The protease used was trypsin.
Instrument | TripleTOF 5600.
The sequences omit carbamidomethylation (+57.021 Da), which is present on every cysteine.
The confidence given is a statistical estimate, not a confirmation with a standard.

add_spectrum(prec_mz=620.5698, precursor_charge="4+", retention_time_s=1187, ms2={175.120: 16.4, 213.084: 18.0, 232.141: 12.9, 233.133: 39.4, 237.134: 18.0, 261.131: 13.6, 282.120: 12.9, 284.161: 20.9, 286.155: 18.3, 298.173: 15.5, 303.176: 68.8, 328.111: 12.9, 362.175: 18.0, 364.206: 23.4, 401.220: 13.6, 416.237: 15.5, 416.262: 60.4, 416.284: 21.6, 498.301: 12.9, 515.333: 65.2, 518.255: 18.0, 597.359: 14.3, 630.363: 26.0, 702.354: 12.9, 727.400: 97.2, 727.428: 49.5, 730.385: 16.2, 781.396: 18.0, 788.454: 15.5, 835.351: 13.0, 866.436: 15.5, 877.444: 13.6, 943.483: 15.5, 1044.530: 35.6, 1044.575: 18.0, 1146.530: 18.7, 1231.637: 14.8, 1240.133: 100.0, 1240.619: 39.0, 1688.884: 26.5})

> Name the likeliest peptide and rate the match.
M[Oxidation]LTSLVSAVGSHHVTTDPDVLAGR - 99%

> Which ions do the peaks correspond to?
175.120 y1; 213.084 internal DP; 232.141 y2; 233.133 a2; 237.134 internal HV; 261.131 b2; 282.120 internal GSH; 286.155 y3-NH3; 298.173 b3-CH4SO; 303.176 y3; 328.111 internal DPD; 362.175 b3; 364.206 y7^2; 416.262 y4; 498.301 y5-NH3; 515.333 y5; 597.359 b6-CH4SO; 630.363 y6; 727.400 y7; 730.385 b7-H2O; 781.396 y15^2; 866.436 y17^2; 943.483 y9; 1044.530 y10; 1240.133 precursor^2; 1240.619 precursor^2 M+1

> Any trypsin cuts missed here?
The peptide contains none.

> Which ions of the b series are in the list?
b2 and b3.

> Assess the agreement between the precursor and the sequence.
Calculated m/z 620.5707 implies an error of -1.4 ppm.